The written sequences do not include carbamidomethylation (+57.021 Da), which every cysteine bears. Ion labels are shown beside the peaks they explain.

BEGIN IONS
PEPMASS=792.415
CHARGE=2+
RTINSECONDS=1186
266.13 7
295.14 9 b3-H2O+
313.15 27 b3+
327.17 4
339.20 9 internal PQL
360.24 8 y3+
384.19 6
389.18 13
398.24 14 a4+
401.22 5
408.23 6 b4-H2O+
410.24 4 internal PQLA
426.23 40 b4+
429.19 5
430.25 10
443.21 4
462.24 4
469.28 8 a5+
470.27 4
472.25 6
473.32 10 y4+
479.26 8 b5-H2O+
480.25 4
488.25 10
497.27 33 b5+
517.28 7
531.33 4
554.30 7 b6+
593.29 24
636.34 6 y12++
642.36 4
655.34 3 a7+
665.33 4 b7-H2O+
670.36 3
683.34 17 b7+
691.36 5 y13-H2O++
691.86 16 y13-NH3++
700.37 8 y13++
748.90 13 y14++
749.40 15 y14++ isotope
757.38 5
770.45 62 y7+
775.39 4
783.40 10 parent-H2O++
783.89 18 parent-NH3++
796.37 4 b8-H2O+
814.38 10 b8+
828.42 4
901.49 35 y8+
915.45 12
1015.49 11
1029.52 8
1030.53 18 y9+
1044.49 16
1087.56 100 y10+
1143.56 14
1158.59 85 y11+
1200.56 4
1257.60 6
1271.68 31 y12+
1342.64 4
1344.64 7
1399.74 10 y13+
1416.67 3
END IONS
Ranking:
1) SPQLAGEMPAELKGR - high
PTMs: none
Formula: C67H114N20O22S
Theoretical neutral mass: 1582.8137 Da
Intensity explained: 75%
Protein: Phosphoribosyl transferase domain protein (MXAN_1075, Q1DDD8)
Precursor neutral mass: 1582.815 Da
Order taken from the database: P9-E11, K13-R15

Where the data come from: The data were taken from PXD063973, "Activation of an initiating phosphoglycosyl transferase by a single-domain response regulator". Derived from Myxococcus xanthus DK 1622. Cells grown exponentially in 1% CTT broth; whole-cell SLS lysis, trypsin digest and DIA, or biotin labelling, streptavidin pull-down and on-bead digest with DDA; nanoLC C18, Orbitrap Exploris 480, HCD. Sample conditions: strain: DK1622 background; material: cells. Digestion protease: trypsin. Which instrument and fragmentation? Orbitrap Exploris 480 and HCD.